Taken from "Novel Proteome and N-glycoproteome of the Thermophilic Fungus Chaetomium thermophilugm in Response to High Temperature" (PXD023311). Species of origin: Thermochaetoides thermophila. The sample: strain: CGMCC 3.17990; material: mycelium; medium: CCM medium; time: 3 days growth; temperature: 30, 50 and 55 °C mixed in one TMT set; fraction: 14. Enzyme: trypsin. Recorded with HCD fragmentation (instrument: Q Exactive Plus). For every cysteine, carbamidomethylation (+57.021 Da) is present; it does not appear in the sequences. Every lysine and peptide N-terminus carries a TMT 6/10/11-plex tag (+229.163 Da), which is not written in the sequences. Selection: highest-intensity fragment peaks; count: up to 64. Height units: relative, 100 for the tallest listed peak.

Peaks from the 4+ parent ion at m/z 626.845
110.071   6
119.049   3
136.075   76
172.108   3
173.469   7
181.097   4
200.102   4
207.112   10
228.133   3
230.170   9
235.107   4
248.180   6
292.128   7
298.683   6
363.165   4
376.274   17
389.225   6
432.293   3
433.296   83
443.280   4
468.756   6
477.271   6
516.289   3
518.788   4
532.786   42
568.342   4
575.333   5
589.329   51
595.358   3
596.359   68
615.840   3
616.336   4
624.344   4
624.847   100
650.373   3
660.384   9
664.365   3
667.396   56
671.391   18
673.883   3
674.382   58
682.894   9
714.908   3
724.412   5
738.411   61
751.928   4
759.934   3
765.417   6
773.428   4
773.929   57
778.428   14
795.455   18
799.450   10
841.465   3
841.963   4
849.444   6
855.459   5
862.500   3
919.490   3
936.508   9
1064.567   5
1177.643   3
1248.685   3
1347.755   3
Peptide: NVIDQHQLAVQAYQAYGK
Probability correct: 0.99
Chemical formula: C107[13C]8H180N28[15N]2O32; Theoretical neutral mass: 2503.3589 Da; Intensity explained: 88%; Bonds covered: 15 of 17; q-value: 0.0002; Protein match: Carnitine O-acetyltransferase, mitochondrial (CTHT_0034140, G0S646); Position in protein: 389-406; Organism: Chaetomium thermophilum; Order not shown by the fragments: N1-V2, I3-D4
Fragment matches:
110.071   6 Imm-H
119.049   3 ?
136.075   76 Imm-Y
172.108   3 int(QA-CO)
173.469   7 ?
181.097   4 ?
200.102   4 int(QA)
207.112   10 int(AY-CO)
228.133   3 int(VQ)
230.170   9 whole tag
235.107   4 int(AY)
248.180   6 ?
292.128   7 int(YQ)
298.683   6 y_3^2
363.165   4 int(QAY)
376.274   17 y_1
389.225   6 ?
432.293   3 ?
433.296   83 y_2
443.280   4 b_2
468.756   6 b_6^2
477.271   6 ?
516.289   3 ?
518.788   4 ?
532.786   42 b_7^2
568.342   4 ?
575.333   5 ?
589.329   51 b_8^2
595.358   3 ?
596.359   68 y_3
615.840   3 b_9-H2O^2
616.336   4 b_9-NH3^2
624.344   4 ?
624.847   100 b_9^2
650.373   3 y_4-NH3
660.384   9 ?
664.365   3 y_10^2
667.396   56 y_4
671.391   18 b_4
673.883   3 ?
674.382   58 b_10^2
682.894   9 ?
714.908   3 ?
724.412   5 ?
738.411   61 b_11^2
751.928   4 ?
759.934   3 ?
765.417   6 b_12-NH3^2
773.428   4 ?
773.929   57 b_12^2
778.428   14 y_5-NH3
795.455   18 y_5
799.450   10 b_5
841.465   3 ?
841.963   4 ?
849.444   6 ?
855.459   5 b_13^2
862.500   3 ?
919.490   3 b_14^2
936.508   9 b_6
1064.567   5 b_7
1177.643   3 b_8
1248.685   3 b_9
1347.755   3 b_10